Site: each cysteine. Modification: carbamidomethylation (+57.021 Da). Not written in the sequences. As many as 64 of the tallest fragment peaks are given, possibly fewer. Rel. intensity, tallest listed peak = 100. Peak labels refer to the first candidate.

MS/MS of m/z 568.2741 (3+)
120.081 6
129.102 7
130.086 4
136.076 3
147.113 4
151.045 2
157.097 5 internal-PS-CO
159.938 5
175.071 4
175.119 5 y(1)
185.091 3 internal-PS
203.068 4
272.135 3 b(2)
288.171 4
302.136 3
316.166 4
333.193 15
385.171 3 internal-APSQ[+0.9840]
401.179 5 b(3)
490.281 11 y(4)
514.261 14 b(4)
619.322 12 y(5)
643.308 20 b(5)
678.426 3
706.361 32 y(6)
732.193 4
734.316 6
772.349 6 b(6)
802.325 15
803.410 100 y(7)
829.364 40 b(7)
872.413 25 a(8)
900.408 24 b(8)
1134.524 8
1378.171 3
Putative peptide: RDELEEGAPSQ[+0.9840]AMLR - 0.99
Chemical formula: C69H115N21O27S | Theoretical neutral mass: 1701.7992 Da | Mass error: +0.7 ppm | Explained intensity: 75% | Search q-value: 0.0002 | Organism: Homo sapiens | Residues the ladder does not order: R1-D2, A12-L14

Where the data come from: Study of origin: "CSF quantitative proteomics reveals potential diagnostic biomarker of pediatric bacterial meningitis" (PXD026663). Material from Homo sapiens was analysed. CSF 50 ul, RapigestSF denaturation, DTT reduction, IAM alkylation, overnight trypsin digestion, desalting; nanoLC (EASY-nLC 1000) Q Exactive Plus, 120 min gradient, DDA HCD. Experimental condition: material: cerebrospinal fluid. Proteins were subjected to digestion with trypsin. The software merged each recognised isotope cluster into one peak at charge 1.